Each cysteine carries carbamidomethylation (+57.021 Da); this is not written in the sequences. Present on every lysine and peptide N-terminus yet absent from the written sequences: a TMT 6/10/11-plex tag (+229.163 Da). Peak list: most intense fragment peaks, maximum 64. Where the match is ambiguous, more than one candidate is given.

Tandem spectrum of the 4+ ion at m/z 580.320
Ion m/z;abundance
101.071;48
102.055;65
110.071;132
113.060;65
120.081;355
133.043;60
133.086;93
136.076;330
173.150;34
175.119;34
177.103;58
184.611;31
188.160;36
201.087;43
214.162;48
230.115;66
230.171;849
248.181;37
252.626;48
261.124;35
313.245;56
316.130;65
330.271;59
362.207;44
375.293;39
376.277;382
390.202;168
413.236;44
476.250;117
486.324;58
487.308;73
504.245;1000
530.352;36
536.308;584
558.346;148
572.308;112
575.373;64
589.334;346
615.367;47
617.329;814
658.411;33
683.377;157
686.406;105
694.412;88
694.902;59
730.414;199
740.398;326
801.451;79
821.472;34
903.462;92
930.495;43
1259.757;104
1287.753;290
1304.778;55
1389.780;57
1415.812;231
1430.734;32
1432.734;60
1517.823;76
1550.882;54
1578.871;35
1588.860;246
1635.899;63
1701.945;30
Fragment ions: 504.245 -> b2 | 230.171 -> whole tag | 617.329 -> b3 | 536.308 -> y2 | 376.277 -> y1 | 120.081 -> imm(F) | 589.334 -> a3 | 136.076 -> imm(Y) | 740.398 -> y4 | 1287.753 -> b7 | 1588.860 -> y9 | 1415.812 -> b8 | 730.414 -> b4 | 390.202 -> b1 | 683.377 -> y3 | 558.346 -> int. AEK | 476.250 -> a2 | 686.406 -> int. AEKQ | 1259.757 -> a7 | 903.462 -> y5 | 801.451 -> b5 | 1517.823 -> y8 | 487.308 -> int. EK | 102.055 -> imm(E) | 1635.899 -> b10 | 133.043 -> imm(C(cam)) | 486.324 -> int. KQ | 1550.882 -> a9 | 101.071 -> imm(Q) | 615.367 -> int. EKQ | 362.207 -> a1 | 201.087 -> int. AE | 930.495 -> b6 | 1578.871 -> b9 | 1701.945 -> y10
Sequence: CNLLAEKQYGFCK (99%)
Modifications: only the fixed ones; Chemical formula: C95[13C]12H171N22[15N]3O27S2; Matched intensity: 83%; Bond coverage: 12 of 12; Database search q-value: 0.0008; Order not shown by the fragments: none

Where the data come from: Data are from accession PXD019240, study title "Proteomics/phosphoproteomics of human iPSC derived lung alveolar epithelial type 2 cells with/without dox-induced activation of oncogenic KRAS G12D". The sample was sourced from Homo sapiens. Tryptic digestion, TMT 10-plex labelling of eight samples, pooling, basic reversed-phase HPLC into 12 fractions; each fraction analysed directly for proteome and after phosphopeptide enrichment; HCD on Q Exactive HF-X; MaxQuant/Andromeda peak lists. Conditions of this sample: strain: iPSC line with NKX2-1 GFP and SFTPC tdTomato reporters; material: iPSC-derived alveolar epithelial type 2 cells; genotype: doxycycline-inducible KRAS G12D in AAVS1; extract: whole proteome; tmt mix: doxycycline vs vehicle. The peptides result from digestion with trypsin. Acquired on Q Exactive HF-X. The software merged each recognised isotope cluster into one peak at charge 1.